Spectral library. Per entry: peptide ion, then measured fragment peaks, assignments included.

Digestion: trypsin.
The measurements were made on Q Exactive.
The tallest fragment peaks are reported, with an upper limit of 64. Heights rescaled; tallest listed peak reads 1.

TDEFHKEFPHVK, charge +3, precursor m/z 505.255
MZ:120.081 | RelativeIntensity:0.398 | ion:imm. F
MZ:129.066 | RelativeIntensity:0.200
MZ:129.102 | RelativeIntensity:1.000 | ion:y1-H2O
MZ:130.050 | RelativeIntensity:0.042
MZ:130.087 | RelativeIntensity:0.258 | ion:y1-NH3
MZ:136.076 | RelativeIntensity:0.363
MZ:141.066 | RelativeIntensity:0.041
MZ:147.113 | RelativeIntensity:0.264 | ion:y1
MZ:149.045 | RelativeIntensity:0.044
MZ:166.062 | RelativeIntensity:0.039
MZ:167.055 | RelativeIntensity:0.130
MZ:171.076 | RelativeIntensity:0.297
MZ:173.055 | RelativeIntensity:0.046
MZ:173.128 | RelativeIntensity:0.083
MZ:175.119 | RelativeIntensity:0.199
MZ:183.149 | RelativeIntensity:0.045
MZ:187.071 | RelativeIntensity:0.042
MZ:187.144 | RelativeIntensity:0.040
MZ:189.087 | RelativeIntensity:0.161 | ion:a2
MZ:199.071 | RelativeIntensity:0.088 | ion:b2-H2O
MZ:201.123 | RelativeIntensity:0.121
MZ:209.141 | RelativeIntensity:0.045
MZ:215.139 | RelativeIntensity:0.081
MZ:217.082 | RelativeIntensity:0.236 | ion:b2
MZ:218.487 | RelativeIntensity:0.160
MZ:218.512 | RelativeIntensity:0.056
MZ:226.118 | RelativeIntensity:0.037
MZ:228.135 | RelativeIntensity:0.085
MZ:235.119 | RelativeIntensity:0.277
MZ:237.133 | RelativeIntensity:0.080
MZ:240.134 | RelativeIntensity:0.135
MZ:245.077 | RelativeIntensity:0.050
MZ:246.182 | RelativeIntensity:0.165 | ion:y2
MZ:249.123 | RelativeIntensity:0.076
MZ:258.144 | RelativeIntensity:0.053
MZ:260.196 | RelativeIntensity:0.094
MZ:266.160 | RelativeIntensity:0.082
MZ:277.119 | RelativeIntensity:0.040
MZ:279.137 | RelativeIntensity:0.130
MZ:285.134 | RelativeIntensity:0.132
MZ:299.063 | RelativeIntensity:0.155
MZ:300.062 | RelativeIntensity:0.112
MZ:301.059 | RelativeIntensity:0.214
MZ:304.163 | RelativeIntensity:0.205
MZ:346.975 | RelativeIntensity:0.081
MZ:383.241 | RelativeIntensity:0.037 | ion:y3
MZ:388.693 | RelativeIntensity:0.084
MZ:396.165 | RelativeIntensity:0.046 | ion:int EFH-H2O
MZ:414.175 | RelativeIntensity:0.079 | ion:int EFH
MZ:417.033 | RelativeIntensity:0.089
MZ:418.993 | RelativeIntensity:0.247
MZ:480.293 | RelativeIntensity:0.190 | ion:y4
MZ:489.307 | RelativeIntensity:0.041
MZ:511.287 | RelativeIntensity:0.041 | ion:y8 2+
MZ:522.307 | RelativeIntensity:0.094
MZ:529.204 | RelativeIntensity:0.039 | ion:int DEFH
MZ:584.353 | RelativeIntensity:0.086
MZ:639.325 | RelativeIntensity:0.045
MZ:640.330 | RelativeIntensity:0.045 | ion:y10-H2O 2+
MZ:652.336 | RelativeIntensity:0.039
MZ:665.373 | RelativeIntensity:0.044
MZ:751.410 | RelativeIntensity:0.089
MZ:756.406 | RelativeIntensity:0.080 | ion:y6
MZ:884.492 | RelativeIntensity:0.113 | ion:y7
Estimated probability: 99%